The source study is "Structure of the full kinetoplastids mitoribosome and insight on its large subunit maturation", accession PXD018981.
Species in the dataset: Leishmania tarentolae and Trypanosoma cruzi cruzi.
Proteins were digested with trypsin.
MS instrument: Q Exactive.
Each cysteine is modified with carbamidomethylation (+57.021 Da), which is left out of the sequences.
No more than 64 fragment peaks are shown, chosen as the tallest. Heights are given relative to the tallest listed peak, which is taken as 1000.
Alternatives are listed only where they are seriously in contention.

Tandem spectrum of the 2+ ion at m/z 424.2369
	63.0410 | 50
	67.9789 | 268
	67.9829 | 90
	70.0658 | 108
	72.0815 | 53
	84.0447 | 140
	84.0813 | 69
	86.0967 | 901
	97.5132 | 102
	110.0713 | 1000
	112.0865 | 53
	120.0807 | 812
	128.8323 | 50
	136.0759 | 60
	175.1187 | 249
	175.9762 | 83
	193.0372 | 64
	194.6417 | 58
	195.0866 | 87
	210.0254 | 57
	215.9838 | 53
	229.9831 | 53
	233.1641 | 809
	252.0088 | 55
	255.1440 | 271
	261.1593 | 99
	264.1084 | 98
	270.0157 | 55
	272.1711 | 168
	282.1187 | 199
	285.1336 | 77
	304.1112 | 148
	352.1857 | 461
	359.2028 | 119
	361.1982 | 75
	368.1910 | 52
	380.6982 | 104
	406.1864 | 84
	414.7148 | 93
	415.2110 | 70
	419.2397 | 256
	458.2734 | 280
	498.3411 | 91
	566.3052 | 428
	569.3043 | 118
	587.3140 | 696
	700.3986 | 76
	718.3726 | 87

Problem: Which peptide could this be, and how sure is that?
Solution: FIEVSPR (very strong)

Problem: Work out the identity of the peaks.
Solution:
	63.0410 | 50 unassigned
	67.9789 | 268 unassigned
	67.9829 | 90 unassigned
	70.0658 | 108 Imm-P
	72.0815 | 53 Imm-V
	84.0447 | 140 Imm-E-H2O
	84.0813 | 69 unassigned
	86.0967 | 901 Imm-L/I
	97.5132 | 102 unassigned
	110.0713 | 1000 unassigned
	112.0865 | 53 Imm-R-NH3
	120.0807 | 812 Imm-F
	128.8323 | 50 unassigned
	136.0759 | 60 unassigned
	175.1187 | 249 y1
	175.9762 | 83 unassigned
	193.0372 | 64 unassigned
	194.6417 | 58 unassigned
	195.0866 | 87 unassigned
	210.0254 | 57 unassigned
	215.9838 | 53 unassigned
	229.9831 | 53 unassigned
	233.1641 | 809 a2
	252.0088 | 55 unassigned
	255.1440 | 271 y2-NH3
	261.1593 | 99 b2
	264.1084 | 98 unassigned
	270.0157 | 55 unassigned
	272.1711 | 168 y2
	282.1187 | 199 unassigned
	285.1336 | 77 unassigned
	304.1112 | 148 unassigned
	352.1857 | 461 unassigned
	359.2028 | 119 y3
	361.1982 | 75 unassigned
	368.1910 | 52 unassigned
	380.6982 | 104 unassigned
	406.1864 | 84 unassigned
	414.7148 | 93 unassigned
	415.2110 | 70 unassigned
	419.2397 | 256 unassigned
	458.2734 | 280 y4
	498.3411 | 91 unassigned
	566.3052 | 428 unassigned
	569.3043 | 118 y5-H2O
	587.3140 | 696 y5
	700.3986 | 76 y6
	718.3726 | 87 unassigned

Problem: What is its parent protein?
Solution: Pyruvate dehydrogenase (Lipoamide) kinase (ECC02_002827, A0A7J6YBG8, Trypanosoma cruzi), residues 535 to 541; the same sequence is also encoded elsewhere (other genes: 3).

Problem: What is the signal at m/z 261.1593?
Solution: You are looking at b2 at m/z 261.1593, which corresponds to the first 2 residues (FI), charge 1+.

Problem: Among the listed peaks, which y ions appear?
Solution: y1, y2, y3, y4, y5 and y6.